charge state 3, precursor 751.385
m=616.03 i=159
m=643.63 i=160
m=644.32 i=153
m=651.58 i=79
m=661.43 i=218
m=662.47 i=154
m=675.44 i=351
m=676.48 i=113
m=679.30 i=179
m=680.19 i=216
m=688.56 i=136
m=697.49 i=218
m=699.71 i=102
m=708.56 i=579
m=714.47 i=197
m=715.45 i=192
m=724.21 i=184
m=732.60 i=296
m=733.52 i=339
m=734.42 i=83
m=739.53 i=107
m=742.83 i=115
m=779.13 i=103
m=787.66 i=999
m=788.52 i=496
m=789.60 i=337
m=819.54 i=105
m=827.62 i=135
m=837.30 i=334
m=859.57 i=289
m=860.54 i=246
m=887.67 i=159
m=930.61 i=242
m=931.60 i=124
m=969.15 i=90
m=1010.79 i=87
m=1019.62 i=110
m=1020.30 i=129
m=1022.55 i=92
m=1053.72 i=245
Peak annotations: y16^2 (787.66), y14^2 (708.56), y7 (788.52), y6 (675.44), y17^2 (837.30), y8 (859.57), b21^2 (1053.72), y9 (930.61), b6-H2O (661.43), b14^2 (697.49), y13^2 (680.19), y18^2 (887.67), y12^2 (616.03), b14-H2O^2 (688.56), y9+i (931.60), y6+i (676.48), y20^2 (1019.62), b10 (1022.55), y19^2 (969.15), a6 (651.58)
Likeliest peptide: TLTYTVASGQN[Deamidated]GQAAINETALK (highly likely, 85%) or TLTYTVASGQNGQ[Deamidated]AAINETALK (less likely, 5%)
The peaks do not settle the modification site.
PTMs: deamidation on N11
Molecular formula: C96H158N26O36
Calculated mass: 2251.1332 Da
Share of listed intensity explained: 61%
Cleavages seen: 13 of 21
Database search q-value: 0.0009

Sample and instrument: The study's record names Bathymodiolus thermophilus and Bathymodiolus azoricus. Sample details: material: gill tissue. Proteins were subjected to digestion with trypsin. Expect fragment mass errors of up to 0.5 m/z.